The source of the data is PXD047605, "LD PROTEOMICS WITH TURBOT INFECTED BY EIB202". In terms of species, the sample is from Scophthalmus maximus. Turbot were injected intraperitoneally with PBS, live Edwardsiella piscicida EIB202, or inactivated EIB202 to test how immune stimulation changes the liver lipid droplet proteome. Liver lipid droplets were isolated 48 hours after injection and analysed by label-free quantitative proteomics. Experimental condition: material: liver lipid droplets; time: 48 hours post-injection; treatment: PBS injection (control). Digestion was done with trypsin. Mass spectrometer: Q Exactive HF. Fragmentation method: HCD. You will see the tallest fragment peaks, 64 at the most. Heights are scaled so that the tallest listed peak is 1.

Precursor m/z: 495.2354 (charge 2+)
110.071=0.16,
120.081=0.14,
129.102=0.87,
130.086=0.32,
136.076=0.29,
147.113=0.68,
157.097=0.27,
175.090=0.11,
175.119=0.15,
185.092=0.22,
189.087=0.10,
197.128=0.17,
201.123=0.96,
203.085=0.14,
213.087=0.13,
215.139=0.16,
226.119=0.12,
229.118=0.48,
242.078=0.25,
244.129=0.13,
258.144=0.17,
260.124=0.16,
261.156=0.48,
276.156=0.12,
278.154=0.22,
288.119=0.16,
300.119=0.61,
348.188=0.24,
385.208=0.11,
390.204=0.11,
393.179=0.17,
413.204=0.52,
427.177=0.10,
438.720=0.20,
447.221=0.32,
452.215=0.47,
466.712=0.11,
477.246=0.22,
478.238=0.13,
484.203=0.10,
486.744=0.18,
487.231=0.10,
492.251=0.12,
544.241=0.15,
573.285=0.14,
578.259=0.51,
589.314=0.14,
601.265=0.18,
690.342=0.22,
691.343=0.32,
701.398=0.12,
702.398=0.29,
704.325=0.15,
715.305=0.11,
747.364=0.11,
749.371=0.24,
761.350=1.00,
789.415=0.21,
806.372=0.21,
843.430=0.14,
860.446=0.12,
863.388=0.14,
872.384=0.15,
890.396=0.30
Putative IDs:
1. VEGPDVDMK (0.99)
Chemical formula: C41H68N10O16S
Calculated monoisotopic mass: 988.4535 Da
Precursor error: +2.7 ppm
Backbone bonds with an ion: 7 of 8
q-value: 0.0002
Precursor neutral mass: 988.456 Da
Peak assignments:
y7: 761.350
a2: 201.123
y1-H2O: 129.102
y1: 147.113
b2: 229.118
y1-NH3: 130.086
y8: 890.396
y2: 278.154
y3: 393.179
a3: 258.144
y8-H2O: 872.384
y6: 704.325
y4: 492.251